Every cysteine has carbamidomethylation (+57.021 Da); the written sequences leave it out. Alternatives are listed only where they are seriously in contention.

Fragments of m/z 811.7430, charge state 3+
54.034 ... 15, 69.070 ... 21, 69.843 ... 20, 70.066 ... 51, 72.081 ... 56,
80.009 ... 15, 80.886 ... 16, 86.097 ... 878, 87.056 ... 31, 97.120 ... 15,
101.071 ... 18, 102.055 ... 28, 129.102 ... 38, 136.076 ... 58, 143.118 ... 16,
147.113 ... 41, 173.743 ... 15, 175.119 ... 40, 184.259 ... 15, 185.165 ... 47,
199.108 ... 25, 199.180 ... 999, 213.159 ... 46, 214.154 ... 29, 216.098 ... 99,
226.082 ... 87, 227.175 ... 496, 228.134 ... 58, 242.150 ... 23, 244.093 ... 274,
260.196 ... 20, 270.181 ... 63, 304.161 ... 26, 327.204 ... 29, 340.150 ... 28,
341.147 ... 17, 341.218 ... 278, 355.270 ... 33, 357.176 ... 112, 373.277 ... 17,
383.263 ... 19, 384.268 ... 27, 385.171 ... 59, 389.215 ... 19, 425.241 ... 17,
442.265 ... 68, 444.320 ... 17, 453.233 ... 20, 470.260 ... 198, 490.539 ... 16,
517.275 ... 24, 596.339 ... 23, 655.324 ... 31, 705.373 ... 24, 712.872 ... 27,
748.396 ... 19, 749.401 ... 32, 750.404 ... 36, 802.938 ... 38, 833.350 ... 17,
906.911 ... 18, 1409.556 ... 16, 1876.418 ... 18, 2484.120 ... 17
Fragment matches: 175.119 (y1); 304.161 (y2); 227.175 (b2); 341.218 (b3); 470.260 (b4); 453.233 (b4-NH3); 199.180 (a2); 442.265 (a4); 199.108 (int PT); 216.098 (int NE-CO); 226.082 (int NE-H2O); 228.134 (int IN); 244.093 (int NE); 327.204 (int AAAI); 341.147 (int NEP); 357.176 (int INE); 70.066 (imm P); 86.097 (imm L/I); 87.056 (imm N); 102.055 (imm E); 136.076 (imm Y)
Top hit: IINEPTAAAIAYGLDEKTEEER [0.60]

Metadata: Sampled organism(s): Cryptococcus neoformans VNI. Sample details: strain: clinical isolate 2807 (VNI); material: cytoplasmic protein extract of yeast cells; medium: minimal medium. The protease here was trypsin. Acquisition was done on Q Exactive HF.